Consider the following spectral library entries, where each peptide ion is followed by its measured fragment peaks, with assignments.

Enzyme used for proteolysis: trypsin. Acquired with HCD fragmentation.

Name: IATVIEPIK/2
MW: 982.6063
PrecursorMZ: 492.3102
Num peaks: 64
84.044 8 E-H2O immonium
84.080 13 K-NH3 immonium
86.096 100 L/I immonium
87.055 7
102.055 9 E immonium
110.071 11
120.080 41
129.102 47 y1-H2O
130.086 13 y1-NH3
136.075 19
141.102 8
143.117 31
147.112 32 y1
157.133 21 a2
159.076 9
171.112 13
173.128 13
175.118 24
178.257 8
183.112 23
183.148 7
185.128 25 b2
185.164 14
186.123 20
187.070 8
192.069 8
193.098 8
197.128 7
199.180 8
200.139 38
201.123 21
211.144 11
215.139 20
216.135 7
224.040 15
233.165 26
234.145 11
243.133 16
261.158 16
274.187 33
296.135 9
357.250 37 y3
367.174 8
426.764 11 y8-H2O^2
434.257 17
448.230 12
457.265 7
486.286 8 y4
502.755 9
549.279 24
552.289 11
558.758 13
599.375 24 y5
615.309 24
685.285 10
698.441 8 y6
776.406 10
798.367 10
799.493 30 y7
814.381 9
867.504 25
870.527 21 y8
939.465 8
940.469 8
Confidence: confident, 99%

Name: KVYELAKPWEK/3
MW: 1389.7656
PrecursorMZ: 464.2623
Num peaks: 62
110.070 5
120.080 5
129.101 100 y1-H2O
130.085 14 y1-NH3
136.074 30 Y immonium
147.112 31 y1
157.132 17
175.118 9
177.890 5
178.248 7
183.148 19
197.128 19
200.138 14 int(AK)
211.145 8 b2-NH3
235.144 20 int(VY-CO)
240.132 12
256.143 11
258.144 13 y2-H2O
263.140 10 int(VY)
265.117 13 int(YE-CO)
276.155 15 y2
280.147 22 y4^2
284.136 19
288.201 8
293.113 24 int(YE)
324.295 6
361.022 8
392.185 11 int(VYE)
406.202 16
413.181 17 int(PWE)
418.552 7
431.077 8
432.236 8
436.259 8 y7^2
458.587 36 precursor-NH3^3
458.923 42 precursor-NH3^3 13C
462.228 14 y3
496.321 9
499.228 32
500.781 10 y8^2
503.258 19 b4-NH3
530.327 8
545.333 7
559.287 98 y4
570.284 7
582.309 39 y9^2
616.345 11 b5-NH3
629.379 13
630.369 8
631.844 23 y10^2
633.370 10 b5
677.392 9
687.377 25 y5
696.445 18
700.306 7
704.389 10 b6
742.433 11
758.420 34 y6
759.435 13
871.508 18 y7
872.498 8
1000.556 22 y8
Confidence: confident, 99%